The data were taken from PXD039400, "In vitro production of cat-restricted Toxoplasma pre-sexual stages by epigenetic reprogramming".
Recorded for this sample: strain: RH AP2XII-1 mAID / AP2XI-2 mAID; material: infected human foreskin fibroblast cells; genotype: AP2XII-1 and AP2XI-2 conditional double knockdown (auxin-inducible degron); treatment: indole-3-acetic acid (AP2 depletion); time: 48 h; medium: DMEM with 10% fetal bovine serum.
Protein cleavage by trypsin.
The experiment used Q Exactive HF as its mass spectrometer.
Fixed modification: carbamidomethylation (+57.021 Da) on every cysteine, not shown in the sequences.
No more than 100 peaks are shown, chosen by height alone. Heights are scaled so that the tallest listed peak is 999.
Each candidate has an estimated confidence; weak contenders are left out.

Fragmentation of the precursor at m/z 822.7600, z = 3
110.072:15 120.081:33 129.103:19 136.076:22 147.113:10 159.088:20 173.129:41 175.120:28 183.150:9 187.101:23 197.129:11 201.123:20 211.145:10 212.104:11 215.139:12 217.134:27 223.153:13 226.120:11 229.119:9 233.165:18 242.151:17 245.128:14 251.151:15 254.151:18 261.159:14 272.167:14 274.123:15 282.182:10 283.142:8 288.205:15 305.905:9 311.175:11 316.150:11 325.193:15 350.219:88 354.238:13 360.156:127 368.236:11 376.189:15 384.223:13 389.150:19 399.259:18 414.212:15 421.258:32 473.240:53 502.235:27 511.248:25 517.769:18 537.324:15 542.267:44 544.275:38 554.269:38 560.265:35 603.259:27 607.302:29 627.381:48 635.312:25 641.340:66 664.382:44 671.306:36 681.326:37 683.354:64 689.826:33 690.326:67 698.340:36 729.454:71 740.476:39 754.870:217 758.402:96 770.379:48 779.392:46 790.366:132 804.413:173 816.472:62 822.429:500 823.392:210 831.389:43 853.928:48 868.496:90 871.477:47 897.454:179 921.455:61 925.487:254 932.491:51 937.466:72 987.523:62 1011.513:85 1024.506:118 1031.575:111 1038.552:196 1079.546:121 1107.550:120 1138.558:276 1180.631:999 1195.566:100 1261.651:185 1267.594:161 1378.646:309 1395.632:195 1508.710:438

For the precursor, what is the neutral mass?
In daltons, 2465.258, from (m/z − 1.00728) × 3.

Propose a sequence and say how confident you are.
TVPFDLSVVLQENSSADKDVFR (99%)

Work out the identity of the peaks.
y1 175.120, y3 421.258, y5 664.382, y6 779.392, y8 937.466, y9 1024.506, y10 1138.558, y11 1267.594, y12 1395.632, y12^2 698.340, y13 1508.710, y13^2 754.870, y14^2 804.413, y15^2 853.928, y16^2 897.454, y18^2 1011.513, b2 201.123, b5 560.265, y12-NH3 1378.646, y12-NH3^2 689.826, b5-H2O 542.267, a2 173.129, internal DLS 316.150, internal PFD 360.156, internal FDL 376.189, internal LSVV 399.259, internal PFDL 473.240, immonium F 120.081

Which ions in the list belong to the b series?
b2 and b5.

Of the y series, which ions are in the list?
y1, y3, y5, y6, y8, y9, y10, y11, y12, y13, y14, y15, y16 and y18.

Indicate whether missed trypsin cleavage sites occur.
The chain stayed uncut after K18, which makes 1.

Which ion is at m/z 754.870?
The annotation at m/z 754.870 is y13^2, which stands for the last 13 residues (LQENSSADKDVFR), charge 2+.